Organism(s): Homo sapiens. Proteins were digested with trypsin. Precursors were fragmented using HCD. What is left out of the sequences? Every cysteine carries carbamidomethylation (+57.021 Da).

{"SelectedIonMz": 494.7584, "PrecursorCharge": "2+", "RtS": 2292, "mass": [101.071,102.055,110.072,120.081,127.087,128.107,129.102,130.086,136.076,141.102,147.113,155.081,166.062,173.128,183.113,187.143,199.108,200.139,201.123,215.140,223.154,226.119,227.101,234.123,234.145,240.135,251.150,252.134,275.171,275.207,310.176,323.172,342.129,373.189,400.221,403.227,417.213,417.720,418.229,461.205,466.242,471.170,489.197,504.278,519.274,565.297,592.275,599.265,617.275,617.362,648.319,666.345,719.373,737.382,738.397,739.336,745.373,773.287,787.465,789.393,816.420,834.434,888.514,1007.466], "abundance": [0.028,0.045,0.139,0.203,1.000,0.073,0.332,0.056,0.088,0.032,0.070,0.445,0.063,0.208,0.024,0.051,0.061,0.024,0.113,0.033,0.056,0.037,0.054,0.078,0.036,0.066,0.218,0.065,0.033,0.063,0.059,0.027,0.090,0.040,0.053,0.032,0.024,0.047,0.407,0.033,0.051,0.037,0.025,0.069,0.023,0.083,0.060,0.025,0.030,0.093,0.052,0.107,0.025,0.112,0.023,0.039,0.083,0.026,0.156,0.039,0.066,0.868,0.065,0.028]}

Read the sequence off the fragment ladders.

Since the precursor at m/z 494.7584 has charge 2+, its neutral mass is 987.502 Da.

With water plus a proton (19.018) as the starting point, the y ladder from the C-terminus reads:
y1 147.113: +128.095 = K
y2 234.145: +87.032 = S
y4 418.229: +184.084 = a gap (could be P + S, in either order)
y5 565.297: +147.068 = F
y6 666.345: +101.048 = T
y7 737.382: +71.037 = A
y8 834.434: +97.052 = P
Remainder from the last y ion to MH+: 154.08 = a gap (could be G + P, in either order)

Stepping through the b ions from the N-terminus, beginning from a proton (1.007):
b2 155.081: +154.074 = a gap (could be G + P, in either order)
b3 252.134: +97.053 = P
b4 323.172: +71.038 = A

Combined: {154.074}PATF{184.084}SK. These steps give only the mass of each gap.

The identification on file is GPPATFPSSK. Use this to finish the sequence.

The gap of 154.074 is GP, calculated 154.074.
The gap of 184.084 is PS, calculated 184.085.
Its calculated mass is 987.503 Da, and the precursor gives 987.502.

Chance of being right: 99%
Fragment annotation: {"127.087": "a2", "834.434": "y8", "155.081": "b2", "418.229": "y4", "129.102": "y1-H2O", "120.081": "F immonium", "737.382": "y7", "666.345": "y6", "565.297": "y5", "234.123": "b3-H2O", "147.113": "y1", "816.420": "y8-H2O", "252.134": "b3", "130.086": "y1-NH3", "400.221": "y4-H2O", "466.242": "y9²⁺", "417.720": "y8²⁺", "234.145": "y2", "323.172": "b4", "719.373": "y7-H2O", "417.213": "int(PATF)"}